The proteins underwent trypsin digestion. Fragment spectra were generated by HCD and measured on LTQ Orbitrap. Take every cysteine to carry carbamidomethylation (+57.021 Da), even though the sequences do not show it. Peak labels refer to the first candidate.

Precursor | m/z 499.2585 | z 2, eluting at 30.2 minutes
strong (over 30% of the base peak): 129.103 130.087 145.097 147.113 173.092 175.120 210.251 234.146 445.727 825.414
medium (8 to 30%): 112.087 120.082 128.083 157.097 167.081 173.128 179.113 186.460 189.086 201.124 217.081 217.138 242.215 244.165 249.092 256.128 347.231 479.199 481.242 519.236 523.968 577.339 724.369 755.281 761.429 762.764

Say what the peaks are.
y1 +K	147.113
y2 +S	234.146
y3 +L	347.231
y5 +MV	577.339
y6 +M[Oxidation]	724.369
y7 +T	825.414
b2 +AT	173.092
y1-H2O	129.103
y1-NH3	130.087
y7-CH4SO	761.429
b3-H2O	256.128
a2	145.097
internal-TM[Oxidation]MV	479.199

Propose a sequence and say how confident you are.
ATTM[Oxidation]MVLSK (very likely)

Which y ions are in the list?
y1, y2, y3, y5, y6 and y7.

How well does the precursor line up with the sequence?
Error in ppm: +4.1 (calculated m/z 499.2565).

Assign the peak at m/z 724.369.
For m/z 724.369, the assignment is y6: the last 6 residues (MMVLSK), charge 1+.

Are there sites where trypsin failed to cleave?
The peptide contains none.